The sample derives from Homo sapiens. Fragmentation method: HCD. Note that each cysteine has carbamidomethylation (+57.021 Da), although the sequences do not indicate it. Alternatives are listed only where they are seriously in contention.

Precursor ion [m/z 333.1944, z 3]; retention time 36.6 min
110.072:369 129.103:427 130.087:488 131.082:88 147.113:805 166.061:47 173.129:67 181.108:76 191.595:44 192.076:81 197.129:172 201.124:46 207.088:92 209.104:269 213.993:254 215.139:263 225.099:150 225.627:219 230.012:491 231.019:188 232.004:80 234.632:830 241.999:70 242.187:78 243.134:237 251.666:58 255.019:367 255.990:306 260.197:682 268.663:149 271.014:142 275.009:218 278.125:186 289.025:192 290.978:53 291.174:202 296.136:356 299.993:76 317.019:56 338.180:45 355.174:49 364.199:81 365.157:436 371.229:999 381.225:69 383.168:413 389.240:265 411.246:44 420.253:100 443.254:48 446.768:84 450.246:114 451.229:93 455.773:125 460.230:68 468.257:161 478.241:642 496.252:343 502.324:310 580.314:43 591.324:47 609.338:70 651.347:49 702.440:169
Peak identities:
- y_1 +K, 147.113
- y_2 +I, 260.197
- y_3 +E, 389.240
- y_4 +L, 502.324
- y_4++, 251.666
- y_6 +SL, 702.440
- y_7++ +H, 420.253
- y_8++ +A, 455.773
- b_3 +SAH, 296.136
- b_4 +S, 383.168
- b_5 +L, 496.252
- b_6 +L, 609.338
- y_1-H2O, 129.103
- y_1-NH3, 130.087
- y_2-H2O, 242.187
- y_3-H2O, 371.229
- y_7-H2O++, 411.246
- y_8-H2O++, 446.768
- b_3-H2O, 278.125
- b_4-H2O, 365.157
- b_5-H2O, 478.241
- b_6-H2O, 591.324
- a_2, 131.082
- a_4, 355.174
- a_5, 468.257
- SL-CO internal, 173.129
- AH-CO internal, 181.108
- SL internal, 201.124
- HS-H2O internal, 207.088
- AH internal, 209.104
- LE-CO internal, 215.139
- HS internal, 225.099
- LE internal, 243.134
- HSL internal, 338.180
- SLLE internal, 443.254
- immonium H, 110.072
What it could be:
1) SAHSLLEIK - very strong
Chemical formula: C44H76N12O14 | Calculated mass: 996.5604 Da | Mass error: +1.0 ppm | Matched intensity: 66% | Cleavages seen: 8 of 8 | From protein: Fibroblast growth factor 19 (FGF19, O95750) | Position in protein: 75-83 | Organism: Homo sapiens